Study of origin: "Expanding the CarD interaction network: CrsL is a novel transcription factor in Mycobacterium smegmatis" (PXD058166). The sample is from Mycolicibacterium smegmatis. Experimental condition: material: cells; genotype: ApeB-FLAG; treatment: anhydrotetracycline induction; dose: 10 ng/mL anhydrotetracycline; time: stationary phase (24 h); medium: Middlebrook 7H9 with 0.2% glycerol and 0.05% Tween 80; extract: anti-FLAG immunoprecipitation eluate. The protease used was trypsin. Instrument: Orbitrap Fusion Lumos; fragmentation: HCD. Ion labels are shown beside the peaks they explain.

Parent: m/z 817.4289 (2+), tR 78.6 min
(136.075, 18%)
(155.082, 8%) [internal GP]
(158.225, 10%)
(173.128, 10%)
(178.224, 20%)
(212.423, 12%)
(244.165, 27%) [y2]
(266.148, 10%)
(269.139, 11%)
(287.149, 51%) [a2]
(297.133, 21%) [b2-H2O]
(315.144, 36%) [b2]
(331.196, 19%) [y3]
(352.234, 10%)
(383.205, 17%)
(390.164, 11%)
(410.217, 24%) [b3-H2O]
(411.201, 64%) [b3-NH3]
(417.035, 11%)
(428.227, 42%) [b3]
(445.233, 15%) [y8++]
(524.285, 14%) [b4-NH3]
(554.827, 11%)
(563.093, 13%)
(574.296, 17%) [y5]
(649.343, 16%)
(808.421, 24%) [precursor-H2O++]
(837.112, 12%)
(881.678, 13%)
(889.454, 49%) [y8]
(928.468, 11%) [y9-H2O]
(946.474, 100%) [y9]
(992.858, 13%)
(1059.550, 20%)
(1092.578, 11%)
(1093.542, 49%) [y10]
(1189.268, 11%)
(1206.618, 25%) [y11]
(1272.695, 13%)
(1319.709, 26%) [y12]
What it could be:
1) QWLLFGPFAGWSPK (99%)
PTMs: none | Elemental formula: C83H112N18O17 | Error: -1.2 ppm | Backbone bonds with an ion: 8 of 13 | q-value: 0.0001 | Organism: Mycolicibacterium smegmatis | Neutral mass: 1632.843 Da | Order not fixed by the main ion series: Q1-W2, P7-A9, G10-W11, P13-K14